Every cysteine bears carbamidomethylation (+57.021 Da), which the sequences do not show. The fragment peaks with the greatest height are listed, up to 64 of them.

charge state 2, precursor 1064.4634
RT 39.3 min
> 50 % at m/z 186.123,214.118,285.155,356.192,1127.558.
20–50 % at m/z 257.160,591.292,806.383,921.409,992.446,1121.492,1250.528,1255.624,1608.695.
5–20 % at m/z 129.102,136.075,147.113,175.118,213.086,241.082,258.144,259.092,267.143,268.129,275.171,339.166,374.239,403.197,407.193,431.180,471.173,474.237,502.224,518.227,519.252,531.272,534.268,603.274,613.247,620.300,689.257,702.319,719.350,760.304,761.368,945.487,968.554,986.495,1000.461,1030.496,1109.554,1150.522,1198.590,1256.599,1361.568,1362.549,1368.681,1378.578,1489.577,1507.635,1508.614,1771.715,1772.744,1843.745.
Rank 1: NVAAYTEQEEADSQGCVQK via the M+1 peak
Assignment confidence: strong, 90%
Lower-ranked matches: none close
Modifications: only the fixed ones
Matched intensity: 70%
Backbone bonds with an ion: 17 of 18
Protein match: Golgin subfamily A member 4 (GOLGA4, Q13439)
Organism: Homo sapiens
Assignments: 285.155 is b(3); 214.118 is b(2); 186.123 is a(2); 356.192 is b(4); 591.292 is y(5); 806.383 is y(7); 992.446 is y(9); 1121.492 is y(10); 921.409 is y(8); 1250.528 is y(11); 1608.695 is y(14); 257.160 is a(3); 1361.568 is y(12)-17; 136.075 is Y immonium; 258.144 is y(2)-17; 1507.635 is y(13); 374.239 is y(3); 534.268 is y(4); 147.113 is y(1); 275.171 is y(2); 620.300 is b(6); 1378.578 is y(12); 519.252 is b(5); 719.350 is y(6); 502.224 is b(5)-17; 267.143 is b(3)-18; 268.129 is b(3)-17; 129.102 is y(1)-18; 339.166 is b(4)-17; 241.082 is int EE-18; 702.319 is y(6)-17; 603.274 is b(6)-17; 259.092 is int EE; 407.193 is int AAYT

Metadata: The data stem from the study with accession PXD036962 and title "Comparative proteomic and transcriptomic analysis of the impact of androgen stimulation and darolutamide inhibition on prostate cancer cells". Material from Homo sapiens was analysed. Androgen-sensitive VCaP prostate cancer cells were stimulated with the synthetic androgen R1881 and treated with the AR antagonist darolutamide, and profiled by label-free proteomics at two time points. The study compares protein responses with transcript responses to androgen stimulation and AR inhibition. Recorded for this sample: strain: VCaP; material: prostate cancer cell line. Proteins were subjected to digestion with trypsin. Data were collected with HCD fragmentation on Q Exactive Plus.